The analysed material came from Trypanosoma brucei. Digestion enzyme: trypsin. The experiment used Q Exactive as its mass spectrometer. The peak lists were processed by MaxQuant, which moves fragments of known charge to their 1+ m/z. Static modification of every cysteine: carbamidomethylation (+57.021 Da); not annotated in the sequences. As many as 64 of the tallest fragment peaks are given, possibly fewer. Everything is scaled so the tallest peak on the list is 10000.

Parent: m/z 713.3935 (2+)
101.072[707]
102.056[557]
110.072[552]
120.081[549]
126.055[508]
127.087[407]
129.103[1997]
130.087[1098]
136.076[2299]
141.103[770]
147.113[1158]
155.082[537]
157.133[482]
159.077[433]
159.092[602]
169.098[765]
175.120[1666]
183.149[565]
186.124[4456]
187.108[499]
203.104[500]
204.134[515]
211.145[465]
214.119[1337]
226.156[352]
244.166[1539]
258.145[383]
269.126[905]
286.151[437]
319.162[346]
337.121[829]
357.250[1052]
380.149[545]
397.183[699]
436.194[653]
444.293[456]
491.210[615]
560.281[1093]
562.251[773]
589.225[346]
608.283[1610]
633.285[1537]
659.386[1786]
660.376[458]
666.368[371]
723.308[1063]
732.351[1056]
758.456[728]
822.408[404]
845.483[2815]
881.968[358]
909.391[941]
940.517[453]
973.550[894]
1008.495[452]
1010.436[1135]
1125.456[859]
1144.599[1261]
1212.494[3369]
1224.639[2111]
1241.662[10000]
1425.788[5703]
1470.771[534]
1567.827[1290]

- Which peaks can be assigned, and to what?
  175.120 = y1, 444.293 = y4, 659.386 = y6, 758.456 = y7, 845.483 = y8, 973.550 = y9, 1144.599 = y11, 1241.662 = y12, 1224.639 = y12-NH3, 157.133 = a2, 1425.788 = precursor, 269.126 = PGN internal, 397.183 = PGNQ internal, 101.072 = Imm-Q

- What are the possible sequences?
  LAPGNQSVSQGVLR (secure)

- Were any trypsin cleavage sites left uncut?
  None present.